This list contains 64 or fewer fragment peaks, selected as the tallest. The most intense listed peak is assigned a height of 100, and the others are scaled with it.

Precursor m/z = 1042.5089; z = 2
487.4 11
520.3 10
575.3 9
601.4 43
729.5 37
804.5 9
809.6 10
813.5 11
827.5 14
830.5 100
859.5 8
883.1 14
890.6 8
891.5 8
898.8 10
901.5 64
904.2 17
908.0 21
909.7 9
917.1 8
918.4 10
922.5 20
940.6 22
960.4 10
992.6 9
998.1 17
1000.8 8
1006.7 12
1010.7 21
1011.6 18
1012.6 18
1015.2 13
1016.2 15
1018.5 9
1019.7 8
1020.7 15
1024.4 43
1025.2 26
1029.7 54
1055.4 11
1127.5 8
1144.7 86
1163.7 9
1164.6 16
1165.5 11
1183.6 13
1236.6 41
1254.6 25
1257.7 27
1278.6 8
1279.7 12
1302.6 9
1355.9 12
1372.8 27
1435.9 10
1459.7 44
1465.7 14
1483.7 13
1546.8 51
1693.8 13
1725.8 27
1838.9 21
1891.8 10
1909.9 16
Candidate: TFAAFSSDLDQATQNQLAR [0.99]
PTMs: none
Precursor mass error: +3.0 ppm
Observed mass: 2083.003 Da
Stretches of unproven order: T1-F2
Assignments:
ion	m/z
y4	487.4
b5-18	520.3
y5	601.4
y6	729.5
y7-17	813.5
b8	827.5
y7	830.5
y16^2	883.1
y8	901.5
y17-18^2	909.7
y17^2	918.4
b9-18	922.5
y9	1029.7
b10	1055.4
y10	1144.7
b11	1183.6
b12-18	1236.6
b12	1254.6
y11	1257.7
y12	1372.8
y13	1459.7
b14-18	1465.7
b14	1483.7
y14	1546.8
y15	1693.8
b16	1725.8
b17	1838.9
b18	1909.9

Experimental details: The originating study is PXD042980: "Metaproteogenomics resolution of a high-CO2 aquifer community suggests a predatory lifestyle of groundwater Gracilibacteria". Filter protein extraction (SDS, sonication, TCA precipitation), SDS-PAGE with ten gel slices per lane, in-gel trypsin digestion; C18 nanoLC (82 min gradient) on LTQ Orbitrap Elite, CID top 20 DDA. The sample: organism: groundwater microbial community; material: filtered groundwater biomass; setting: high-CO2 cold-water geyser groundwater; extract: SDS protein extract, in-gel tryptic digest. The proteins underwent trypsin digestion. The spectra come from LTQ Orbitrap Elite, and fragmentation was by CID. Fragment m/z values are accurate only to about 0.5.